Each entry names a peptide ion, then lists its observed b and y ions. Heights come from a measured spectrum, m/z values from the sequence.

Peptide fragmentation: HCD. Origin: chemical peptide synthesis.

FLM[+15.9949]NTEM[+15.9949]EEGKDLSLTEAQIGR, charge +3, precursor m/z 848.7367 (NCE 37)
175.119 20 y1;
232.140 27 y2;
261.160 36 b2;
345.224 20 y3;
408.195 19 b3;
473.283 21 y4;
522.238 2 b4;
544.320 79 y5;
623.286 3 b5;
665.870 3 y12 2+;
673.363 48 y6;
694.381 6 y13 2+;
758.902 2 y14 2+;
774.410 100 y7;
823.423 3 y15 2+;
887.495 63 y8;
896.941 5 y16 2+;
961.462 3 y17 2+;
974.527 100 y9;
1011.986 3 y18 2+;
1069.008 3 y19 2+;
1087.611 46 y10;
1202.638 59 y11;
1330.733 8 y12;
1387.754 28 y13;
1516.797 12 y14;
1645.839 7 y15

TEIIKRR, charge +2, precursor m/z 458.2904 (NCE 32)
175.119 100 y1;
231.098 98 b2;
286.703 12 y4 2+;
331.220 7 y2;
343.245 89 y5 2+;
344.182 21 b3;
407.767 17 y6 2+;
459.315 20 y3;
572.399 22 y4;
685.483 15 y5;
741.462 20 b6

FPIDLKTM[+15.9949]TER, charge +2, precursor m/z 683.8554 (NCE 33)
175.119 32 y1;
245.128 41 b2;
304.162 3 y2;
358.213 9 b3;
391.197 4 y6 2+;
405.209 3 y3;
447.739 7 y7 2+;
473.239 32 b4;
505.253 15 y8 2+;
552.245 6 y4;
561.795 13 y9 2+;
586.324 9 b5;
610.321 100 y10 2+;
653.292 35 y5;
714.419 7 b6;
781.387 28 y6;
894.471 24 y7;
1009.498 43 y8;
1122.582 25 y9;
1219.635 4 y10

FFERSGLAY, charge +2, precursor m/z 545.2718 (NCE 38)
182.081 100 y1;
253.118 26 y2;
295.144 6 b2;
424.187 2 b3;
580.288 11 b4;
666.357 12 y6;
724.341 42 b6;
795.400 51 y7;
837.425 59 b7;
908.462 26 b8;
942.468 34 y8

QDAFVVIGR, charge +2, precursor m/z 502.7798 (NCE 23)
175.119 2 y1;
232.140 30 y2;
244.093 22 b2;
272.184 1 y5 2+;
315.130 19 b3;
345.224 42 y3;
345.719 7 y6 2+;
381.237 2 y7 2+;
444.293 100 y4;
462.198 10 b4;
543.361 68 y5;
561.267 6 b5;
660.335 3 b6;
690.430 33 y6;
761.467 36 y7;
773.419 1 b7;
876.494 10 y8

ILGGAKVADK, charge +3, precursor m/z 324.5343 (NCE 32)
147.113 100 y1;
262.140 42 y2;
280.674 10 y5 2+;
333.177 71 y3;
344.703 16 y7 2+;
373.214 52 y8 2+;
413.245 58 b9 2+;
432.245 68 y4;
560.340 32 y5;
631.377 10 y6;
688.399 10 y7;
745.420 39 y8

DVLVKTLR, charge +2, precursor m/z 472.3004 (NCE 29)
175.119 12 y1;
215.103 70 b2;
259.176 7 y4 2+;
288.203 4 y2;
308.711 10 y5 2+;
328.187 45 b3;
365.253 70 y6 2+;
389.251 30 y3;
414.787 20 y7 2+;
427.255 3 b4;
517.346 98 y4;
616.414 100 y5;
729.498 75 y6

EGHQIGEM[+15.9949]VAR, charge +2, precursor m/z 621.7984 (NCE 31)
175.119 19 y1;
187.071 1 b2;
246.156 11 y2;
324.130 74 b3;
345.224 5 y3;
449.690 2 b8 2+;
452.189 65 b4;
460.237 2 y8 2+;
492.260 11 y4;
528.766 66 y9 2+;
565.273 33 b5;
621.302 30 y5;
622.294 84 b6;
678.324 100 y6;
751.337 3 b7;
791.408 72 y7;
898.372 2 b8;
919.467 52 y8;
997.441 3 b9;
1068.478 2 b10

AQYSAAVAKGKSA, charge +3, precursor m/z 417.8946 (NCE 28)
177.087 15 y2;
200.103 62 b2;
281.171 4 y6 2+;
305.182 2 y3;
330.706 7 y7 2+;
362.203 10 y4;
363.166 2 b3;
366.224 17 y8 2+;
401.743 33 y9 2+;
445.259 59 y10 2+;
490.298 15 y5;
526.790 100 y11 2+;
561.336 44 y6;
581.814 3 b12 2+;
590.820 2 y12 2+;
592.273 1 b6;
660.404 29 y7;
731.441 27 y8;
802.478 23 y9;
889.510 12 y10

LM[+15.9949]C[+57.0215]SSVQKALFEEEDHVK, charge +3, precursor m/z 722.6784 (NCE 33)
147.113 35 y1;
246.181 25 y2;
261.127 61 b2;
383.240 59 y3;
421.157 12 b3;
498.267 21 y4;
511.244 17 b9 2+;
516.735 9 y8 2+;
595.221 9 b5;
627.310 26 y5;
641.320 6 b11 2+;
672.843 10 y11 2+;
736.873 10 y12 2+;
756.352 43 y6;
786.407 10 y13 2+;
822.348 10 b7;
829.923 11 y14 2+;
873.439 23 y15 2+;
885.395 67 y7;
953.454 61 y16 2+;
1021.481 22 b9;
1026.972 7 y17 2+;
1032.463 100 y8;
1145.547 62 y9;
1216.584 67 y10;
1344.679 21 y11;
1472.738 8 y12

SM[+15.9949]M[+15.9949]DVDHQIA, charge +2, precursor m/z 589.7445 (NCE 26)
203.139 7 y2;
235.075 28 b2;
331.198 3 y3;
382.110 5 b3;
424.649 4 b7 2+;
468.257 6 y4;
472.711 3 y8 2+;
488.679 100 b8 2+;
497.137 8 b4;
545.221 31 b9 2+;
546.228 7 y9 2+;
583.283 10 y5;
596.205 5 b5;
682.352 5 y6;
711.232 3 b6;
797.379 12 y7;
848.291 10 b7;
944.414 41 y8;
976.350 22 b8

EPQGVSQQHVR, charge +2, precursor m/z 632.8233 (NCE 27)
175.119 18 y1;
274.187 15 y2;
411.246 18 y3;
427.236 3 y7 2+;
455.746 12 y8 2+;
511.251 30 b5;
519.776 18 y9 2+;
539.305 15 y4;
568.302 33 y10 2+;
667.363 15 y5;
754.395 100 y6;
853.464 12 y7;
910.485 30 y8;
1038.544 15 y9